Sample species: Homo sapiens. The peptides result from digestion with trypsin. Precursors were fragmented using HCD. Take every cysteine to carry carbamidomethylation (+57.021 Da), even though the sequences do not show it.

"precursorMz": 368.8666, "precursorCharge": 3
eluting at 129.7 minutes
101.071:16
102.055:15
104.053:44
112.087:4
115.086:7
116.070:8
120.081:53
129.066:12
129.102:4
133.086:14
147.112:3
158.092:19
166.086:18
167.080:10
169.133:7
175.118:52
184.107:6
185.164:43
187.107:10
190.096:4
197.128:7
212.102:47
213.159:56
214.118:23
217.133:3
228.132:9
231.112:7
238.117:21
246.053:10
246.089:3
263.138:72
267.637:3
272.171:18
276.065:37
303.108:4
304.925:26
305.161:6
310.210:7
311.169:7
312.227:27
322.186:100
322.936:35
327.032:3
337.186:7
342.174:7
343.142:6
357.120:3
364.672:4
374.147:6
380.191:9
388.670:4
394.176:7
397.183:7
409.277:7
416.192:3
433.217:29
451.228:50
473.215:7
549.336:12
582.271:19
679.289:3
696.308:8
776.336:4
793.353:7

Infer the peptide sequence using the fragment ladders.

Neutral mass 1103.578 Da (precursor m/z 368.8666, 3+).

y series, reading in from the C-terminus, initial value water plus a proton (19.018):
y1 175.118: +156.100 = R
y2 322.186: +147.068 = F
y3 451.228: +129.042 = E
y4 582.271: +131.043 = M
y5 696.308: +114.037 = N
y6 793.353: +97.045 = P
The last y ion falls 311.23 short of MH+, which corresponds to a gap, not read here

With a proton (1.007) as the starting point, the b ladder from the N-terminus reads:
b2 213.159: +212.152 = tentatively L/I + V, order unknown
b3 312.227: +99.068 = V
b4 409.277: +97.050 = P

These singly charged ions give only part of the sequence: {212.152}VPNMEFR.

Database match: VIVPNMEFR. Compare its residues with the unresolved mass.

212.152: VI, 212.152 by calculation
Calculated mass 1103.580 Da; observed 1103.578 Da.

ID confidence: confident, 99%
Assigned peaks: 175.118 -> y1, 322.186 -> y2, 451.228 -> y3, 582.271 -> y4, 696.308 -> y5, 793.353 -> y6, 397.183 -> y6(2+), 213.159 -> b2, 312.227 -> b3, 409.277 -> b4, 158.092 -> y1-NH3, 305.161 -> y2-NH3, 433.217 -> y3-H2O, 679.289 -> y5-NH3, 776.336 -> y6-NH3, 388.670 -> y6-NH3(2+), 185.164 -> a2, 169.133 -> int VP-CO, 184.107 -> int PN-CO, 197.128 -> int VP, 212.102 -> int PN, 246.089 -> int NM, 310.210 -> int IVP, 311.169 -> int VPN, 343.142 -> int PNM, 102.055 -> immonium E, 104.053 -> immonium M, 112.087 -> immonium R-NH3, 120.081 -> immonium F